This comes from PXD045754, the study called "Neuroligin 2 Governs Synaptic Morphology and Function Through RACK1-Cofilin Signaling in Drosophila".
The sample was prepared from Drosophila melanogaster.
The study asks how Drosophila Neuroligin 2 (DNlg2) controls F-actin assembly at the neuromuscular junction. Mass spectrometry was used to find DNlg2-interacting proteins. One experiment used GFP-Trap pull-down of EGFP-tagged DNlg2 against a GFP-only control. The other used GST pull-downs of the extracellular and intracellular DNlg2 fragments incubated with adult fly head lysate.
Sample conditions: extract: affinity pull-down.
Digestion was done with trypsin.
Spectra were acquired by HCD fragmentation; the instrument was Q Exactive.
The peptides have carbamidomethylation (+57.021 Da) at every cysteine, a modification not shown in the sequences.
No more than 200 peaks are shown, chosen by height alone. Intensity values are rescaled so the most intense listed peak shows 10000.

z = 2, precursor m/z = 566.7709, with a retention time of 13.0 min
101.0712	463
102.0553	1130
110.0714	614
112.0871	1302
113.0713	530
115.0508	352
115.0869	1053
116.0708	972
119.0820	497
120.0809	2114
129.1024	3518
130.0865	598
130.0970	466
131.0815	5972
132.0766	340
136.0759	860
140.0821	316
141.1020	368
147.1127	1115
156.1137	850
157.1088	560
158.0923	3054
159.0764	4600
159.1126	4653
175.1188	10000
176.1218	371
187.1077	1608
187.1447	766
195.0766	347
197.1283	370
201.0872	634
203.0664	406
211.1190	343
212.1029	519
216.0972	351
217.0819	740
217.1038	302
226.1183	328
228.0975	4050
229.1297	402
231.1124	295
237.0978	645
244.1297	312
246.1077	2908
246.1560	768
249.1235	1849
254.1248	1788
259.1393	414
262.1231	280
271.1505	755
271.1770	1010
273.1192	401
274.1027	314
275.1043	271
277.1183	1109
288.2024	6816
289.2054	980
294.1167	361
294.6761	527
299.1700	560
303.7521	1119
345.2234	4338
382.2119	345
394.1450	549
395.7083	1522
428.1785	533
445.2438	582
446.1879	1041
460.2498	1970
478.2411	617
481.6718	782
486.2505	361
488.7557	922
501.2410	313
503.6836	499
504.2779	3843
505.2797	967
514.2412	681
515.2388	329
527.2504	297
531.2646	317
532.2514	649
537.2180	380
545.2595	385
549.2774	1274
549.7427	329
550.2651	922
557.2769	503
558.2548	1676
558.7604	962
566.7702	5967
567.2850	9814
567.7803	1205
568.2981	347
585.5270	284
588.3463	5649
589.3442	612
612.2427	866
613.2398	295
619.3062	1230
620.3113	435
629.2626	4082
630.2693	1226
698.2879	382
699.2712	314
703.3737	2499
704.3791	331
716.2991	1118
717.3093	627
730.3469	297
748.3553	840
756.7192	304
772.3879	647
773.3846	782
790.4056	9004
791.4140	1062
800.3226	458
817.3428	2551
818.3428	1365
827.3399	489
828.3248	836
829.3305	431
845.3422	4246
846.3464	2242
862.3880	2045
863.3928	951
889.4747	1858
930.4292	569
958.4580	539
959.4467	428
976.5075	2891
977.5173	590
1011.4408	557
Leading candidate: NRNEDSELR
Posterior probability: 99%
PTMs: none
Calculated monoisotopic mass: 1131.5269 Da
Precursor error: +0.3 ppm
Intensity explained: 38%
Backbone bonds with an ion: 7 of 8
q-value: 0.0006
Observed mass: 1131.527 Da
Order taken from the database: N1-R2
Peak assignments: 102.0553 is immonium E, 112.0871 is immonium R-NH3, 157.1088 is y1-H2O, 158.0923 is y1-NH3, 175.1188 is y1, 176.1218 is y1 iso1, 244.1297 is y4-NH3++, 254.1248 is b2-NH3, 271.1505 is b2, 271.1770 is y2-NH3, 288.2024 is y2, 289.2054 is y2 iso1, 501.2410 is y8-NH3++, 504.2779 is y4, 505.2797 is y4 iso1, 514.2412 is b4, 558.2548 is prec-NH3++, 558.7604 is prec-NH3++ iso1, 566.7702 is prec++, 612.2427 is b5-NH3, 619.3062 is y5, 620.3113 is y5 iso1, 629.2626 is b5, 630.2693 is b5 iso1, 698.2879 is b6-H2O, 699.2712 is b6-NH3, 716.2991 is b6, 730.3469 is y6-H2O, 748.3553 is y6, 817.3428 is a7, 818.3428 is a7 iso1, 827.3399 is b7-H2O, 828.3248 is b7-NH3, 829.3305 is b7-NH3 iso1, 845.3422 is b7, 846.3464 is b7 iso1, 862.3880 is y7, 863.3928 is y7 iso1